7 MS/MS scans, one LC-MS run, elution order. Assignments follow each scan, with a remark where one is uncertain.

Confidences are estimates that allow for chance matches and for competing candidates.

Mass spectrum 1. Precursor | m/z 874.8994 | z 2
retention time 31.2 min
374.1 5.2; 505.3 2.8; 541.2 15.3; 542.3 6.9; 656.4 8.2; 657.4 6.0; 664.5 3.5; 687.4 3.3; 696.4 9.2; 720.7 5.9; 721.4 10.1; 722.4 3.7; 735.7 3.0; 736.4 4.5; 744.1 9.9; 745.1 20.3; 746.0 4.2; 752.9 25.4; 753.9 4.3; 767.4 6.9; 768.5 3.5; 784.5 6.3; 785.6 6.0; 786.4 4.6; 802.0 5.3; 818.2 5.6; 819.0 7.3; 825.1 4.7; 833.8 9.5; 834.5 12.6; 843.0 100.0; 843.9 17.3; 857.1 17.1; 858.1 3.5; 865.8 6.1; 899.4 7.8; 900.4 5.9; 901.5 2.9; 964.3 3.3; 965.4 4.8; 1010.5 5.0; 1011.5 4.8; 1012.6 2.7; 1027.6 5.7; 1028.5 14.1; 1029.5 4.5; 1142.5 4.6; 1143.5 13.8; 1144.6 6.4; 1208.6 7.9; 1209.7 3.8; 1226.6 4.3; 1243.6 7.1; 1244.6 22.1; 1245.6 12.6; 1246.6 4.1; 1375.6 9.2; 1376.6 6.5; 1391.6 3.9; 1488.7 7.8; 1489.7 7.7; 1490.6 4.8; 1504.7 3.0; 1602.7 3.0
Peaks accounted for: 541.2 -> y5, 656.4 -> y6 +D, 1028.5 -> y9 +QDQ[Deamidated], 1143.5 -> y10 +D, 1244.6 -> y11 +T, 1375.6 -> y12 +M, 1488.7 -> y13 +I, 745.1 -> y13^2, 374.1 -> b3 +IM[Oxidation]I, 505.3 -> b4 +M, 721.4 -> b6 +TD, 964.3 -> b8 +QD, 1208.6 -> b10 +Q[Deamidated]D, 1602.7 -> b14, 767.4 -> y7-H2O, 1010.5 -> y9-H2O, 1226.6 -> y11-H2O, 542.3 -> y5 isotope, 722.4 -> b6 isotope, 1029.5 -> y9 isotope, 1144.6 -> y10 isotope, 1209.7 -> b10 isotope, 1245.6 -> y11 isotope, 1376.6 -> y12 isotope
Likeliest peptide: IM[Oxidation]IMTDQDQ[Deamidated]DGSHIK (unlikely); IMIM[Oxidation]TDQ[Deamidated]DQDGSHIK (unlikely); IM[Oxidation]IMTDQ[Deamidated]DQDGSHIK (unlikely)
Too few site-determining ions to place the modification firmly.

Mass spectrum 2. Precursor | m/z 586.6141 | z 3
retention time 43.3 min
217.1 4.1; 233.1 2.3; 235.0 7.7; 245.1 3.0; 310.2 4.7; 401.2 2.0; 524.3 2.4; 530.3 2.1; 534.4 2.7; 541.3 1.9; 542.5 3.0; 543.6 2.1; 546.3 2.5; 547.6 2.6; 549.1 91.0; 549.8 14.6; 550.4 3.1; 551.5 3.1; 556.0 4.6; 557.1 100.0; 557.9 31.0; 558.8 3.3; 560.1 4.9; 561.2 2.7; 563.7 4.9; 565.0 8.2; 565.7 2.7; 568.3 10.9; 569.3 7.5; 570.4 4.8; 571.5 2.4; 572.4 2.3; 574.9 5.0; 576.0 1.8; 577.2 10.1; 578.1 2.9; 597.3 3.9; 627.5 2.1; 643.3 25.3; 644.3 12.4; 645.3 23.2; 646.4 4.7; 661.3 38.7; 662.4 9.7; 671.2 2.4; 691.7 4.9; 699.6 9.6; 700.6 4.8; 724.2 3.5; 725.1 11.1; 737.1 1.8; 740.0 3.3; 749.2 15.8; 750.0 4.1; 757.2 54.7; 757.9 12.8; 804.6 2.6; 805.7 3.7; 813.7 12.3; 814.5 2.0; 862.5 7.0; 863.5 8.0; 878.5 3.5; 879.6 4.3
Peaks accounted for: 310.2 -> y2 +YK, 557.1 -> y9^2, 757.2 -> y13^2, 813.7 -> y14^2 +L, 245.1 -> b2 +ML, 530.3 -> b5 +DGL, 645.3 -> b6 +D, 725.1 -> b13^2, 217.1 -> a2, 646.4 -> b6 isotope
Likeliest peptide: MLDGLDPHPM[Oxidation]LPN[Deamidated]YK (probable)

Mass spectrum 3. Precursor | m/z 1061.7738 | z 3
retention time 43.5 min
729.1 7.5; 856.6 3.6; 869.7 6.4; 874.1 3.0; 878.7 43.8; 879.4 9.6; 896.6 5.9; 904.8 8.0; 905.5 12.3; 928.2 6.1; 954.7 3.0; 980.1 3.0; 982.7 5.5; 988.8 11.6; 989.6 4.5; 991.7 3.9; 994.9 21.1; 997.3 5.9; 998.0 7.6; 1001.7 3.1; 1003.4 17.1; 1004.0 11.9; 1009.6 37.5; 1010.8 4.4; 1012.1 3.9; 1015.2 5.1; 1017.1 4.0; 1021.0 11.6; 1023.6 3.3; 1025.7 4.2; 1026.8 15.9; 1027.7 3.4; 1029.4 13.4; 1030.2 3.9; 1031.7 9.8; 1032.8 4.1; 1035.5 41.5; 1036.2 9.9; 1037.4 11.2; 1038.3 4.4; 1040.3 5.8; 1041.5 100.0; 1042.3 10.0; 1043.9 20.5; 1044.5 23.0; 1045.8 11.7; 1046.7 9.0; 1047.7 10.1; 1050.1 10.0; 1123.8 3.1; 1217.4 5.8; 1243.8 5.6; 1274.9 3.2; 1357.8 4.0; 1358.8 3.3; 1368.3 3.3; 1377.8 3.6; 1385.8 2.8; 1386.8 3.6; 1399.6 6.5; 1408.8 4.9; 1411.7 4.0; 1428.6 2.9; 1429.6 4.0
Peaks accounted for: 1399.6 -> y12, 878.7 -> y16^2, 1357.8 -> y24^2, 905.5 -> y24^3, 1428.6 -> b13, 1036.2 -> b10-NH3
Likeliest peptide: ASPITNDGEDEFVPSDGLDKDEYTFSPGK, carrying an iron(III) ion in place of three protons (+52.911 Da) at an undetermined site (possible)

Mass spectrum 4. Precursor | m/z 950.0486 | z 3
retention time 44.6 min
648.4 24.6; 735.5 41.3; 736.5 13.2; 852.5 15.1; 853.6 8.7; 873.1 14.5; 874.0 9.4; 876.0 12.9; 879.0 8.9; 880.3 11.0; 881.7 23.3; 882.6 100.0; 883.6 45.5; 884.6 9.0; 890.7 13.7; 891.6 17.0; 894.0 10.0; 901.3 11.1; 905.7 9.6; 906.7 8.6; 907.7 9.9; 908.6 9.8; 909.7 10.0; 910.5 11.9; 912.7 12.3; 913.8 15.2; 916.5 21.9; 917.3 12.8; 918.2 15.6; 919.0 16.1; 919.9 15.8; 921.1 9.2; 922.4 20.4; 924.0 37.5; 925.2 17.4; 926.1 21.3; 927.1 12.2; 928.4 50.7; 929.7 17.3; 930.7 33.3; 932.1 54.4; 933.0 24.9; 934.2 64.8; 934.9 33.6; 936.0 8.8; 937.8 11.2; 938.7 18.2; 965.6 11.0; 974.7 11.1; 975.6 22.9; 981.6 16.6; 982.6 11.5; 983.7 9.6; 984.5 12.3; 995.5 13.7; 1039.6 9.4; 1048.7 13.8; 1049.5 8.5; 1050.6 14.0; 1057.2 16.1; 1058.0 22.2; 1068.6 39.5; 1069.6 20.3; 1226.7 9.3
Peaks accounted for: 648.4 -> y6, 735.5 -> y7 +S, 882.6 -> y8 +F, 981.6 -> y9 +V, 1068.6 -> y10 +S, 1226.7 -> y12 +SA, 995.5 -> b9, 934.2 -> b17^2, 1050.6 -> y10-H2O, 736.5 -> y7 isotope, 883.6 -> y8 isotope, 982.6 -> y9 isotope, 1069.6 -> y10 isotope
Likeliest peptide: SEDDSAKFDSNEEDSASVFSPSFGLK plus an iron(III) ion in place of three protons (+52.911 Da), site not determined (possible)

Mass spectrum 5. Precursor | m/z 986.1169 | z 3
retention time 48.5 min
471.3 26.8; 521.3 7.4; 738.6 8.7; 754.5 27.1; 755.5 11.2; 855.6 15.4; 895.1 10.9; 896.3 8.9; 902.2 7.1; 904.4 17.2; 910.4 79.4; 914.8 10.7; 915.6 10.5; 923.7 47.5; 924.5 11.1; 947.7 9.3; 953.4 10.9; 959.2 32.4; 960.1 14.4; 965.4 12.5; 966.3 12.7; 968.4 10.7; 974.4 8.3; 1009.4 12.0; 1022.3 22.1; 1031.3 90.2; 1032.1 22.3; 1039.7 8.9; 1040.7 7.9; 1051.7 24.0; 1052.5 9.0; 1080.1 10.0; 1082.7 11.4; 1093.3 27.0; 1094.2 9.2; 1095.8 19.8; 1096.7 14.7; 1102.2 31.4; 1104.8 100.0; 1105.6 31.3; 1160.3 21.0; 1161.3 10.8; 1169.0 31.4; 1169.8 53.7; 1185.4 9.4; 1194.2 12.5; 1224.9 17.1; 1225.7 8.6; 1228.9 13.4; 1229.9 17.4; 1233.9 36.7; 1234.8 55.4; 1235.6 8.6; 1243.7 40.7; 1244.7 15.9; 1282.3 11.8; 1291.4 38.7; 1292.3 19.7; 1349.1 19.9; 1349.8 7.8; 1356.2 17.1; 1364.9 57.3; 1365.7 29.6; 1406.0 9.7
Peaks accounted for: 471.3 -> y4, 754.5 -> y7 +PSV, 855.6 -> y8 +T, 1039.7 -> y10 +AL, 923.7 -> y18^2, 959.2 -> y19^2 +A, 1031.3 -> y21^2 +SG, 1104.8 -> y22^2 +F, 1233.9 -> y24^2 +EE, 1291.4 -> y25^2 +D, 1364.9 -> y26^2 +F, 895.1 -> b17^2, 1051.7 -> b20^2 +EAL, 1102.2 -> b21^2 +T, 1194.2 -> b23^2 +PS, 1243.7 -> b24^2 +V, 1349.1 -> b26^2 +PI, 1406.0 -> b27^2 +N, 965.4 -> b8-H2O, 1234.8 -> b24-H2O^2, 1169.0 -> y23^2 or y11, 755.5 -> y7 isotope
Likeliest peptide: VEFDEEFSGAPVEGAGEEALTPSVPINK with a calcium ion in place of two protons (+37.947 Da) (unlocalised) (possible)

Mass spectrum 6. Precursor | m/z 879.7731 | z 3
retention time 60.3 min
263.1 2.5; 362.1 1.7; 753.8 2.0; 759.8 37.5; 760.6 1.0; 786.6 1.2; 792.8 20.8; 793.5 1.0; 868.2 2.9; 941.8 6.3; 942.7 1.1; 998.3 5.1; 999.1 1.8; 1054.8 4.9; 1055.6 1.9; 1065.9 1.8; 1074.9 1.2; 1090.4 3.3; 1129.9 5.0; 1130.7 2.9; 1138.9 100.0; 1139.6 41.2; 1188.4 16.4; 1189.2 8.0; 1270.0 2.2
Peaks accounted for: 868.2 -> y15^2, 941.8 -> y16^2 +F, 998.3 -> y17^2 +I, 1054.8 -> y18^2 +L, 1090.4 -> y19^2 +A, 1138.9 -> y20^2 +P, 759.8 -> y20^3, 1188.4 -> y21^2 +V, 792.8 -> y21^3, 1270.0 -> y22^2 +Y, 263.1 -> b2 +VY, 362.1 -> b3 +V
Likeliest peptide: VYVPALIFGQLLTSSNYDDDEKK, carrying a sodium ion in place of a proton (+21.982 Da) at an undetermined site (possible)

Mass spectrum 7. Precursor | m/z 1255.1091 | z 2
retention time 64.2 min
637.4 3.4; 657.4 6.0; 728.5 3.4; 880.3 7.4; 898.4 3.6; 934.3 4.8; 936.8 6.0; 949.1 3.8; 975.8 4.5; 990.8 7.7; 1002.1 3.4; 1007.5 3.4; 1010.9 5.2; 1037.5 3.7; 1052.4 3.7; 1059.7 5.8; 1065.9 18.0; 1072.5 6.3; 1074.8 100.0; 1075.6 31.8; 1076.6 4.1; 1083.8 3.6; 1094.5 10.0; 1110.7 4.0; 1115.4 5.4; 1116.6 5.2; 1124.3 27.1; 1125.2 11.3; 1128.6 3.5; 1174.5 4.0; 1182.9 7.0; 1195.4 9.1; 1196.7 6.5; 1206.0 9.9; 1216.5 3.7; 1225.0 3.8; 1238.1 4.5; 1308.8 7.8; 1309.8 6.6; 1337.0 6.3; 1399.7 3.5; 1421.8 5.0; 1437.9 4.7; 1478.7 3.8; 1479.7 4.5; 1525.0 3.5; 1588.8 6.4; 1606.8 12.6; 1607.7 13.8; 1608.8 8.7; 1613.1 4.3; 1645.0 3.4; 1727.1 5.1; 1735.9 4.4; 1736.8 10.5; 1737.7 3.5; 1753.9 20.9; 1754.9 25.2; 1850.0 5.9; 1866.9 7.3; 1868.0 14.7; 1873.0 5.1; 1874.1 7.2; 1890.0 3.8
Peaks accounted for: nothing assigned
Likeliest peptide: unidentified

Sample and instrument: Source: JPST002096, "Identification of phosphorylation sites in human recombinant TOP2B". Sample from Homo sapiens. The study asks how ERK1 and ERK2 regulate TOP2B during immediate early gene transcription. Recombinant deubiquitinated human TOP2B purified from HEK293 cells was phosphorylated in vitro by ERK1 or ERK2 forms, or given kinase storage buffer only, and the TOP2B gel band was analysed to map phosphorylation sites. Recorded for this sample: strain: HEK293 (protein source); material: recombinant deubiquitinated TOP2B protein, gel band; treatment: ERK2 kinase; method: nano C18 LC-MS/MS, LTQ-Orbitrap Velos Pro, CID top-10. Enzymatic digestion was performed using trypsin. Fragmentation type: CID. Expect fragment mass errors of up to 0.5 m/z.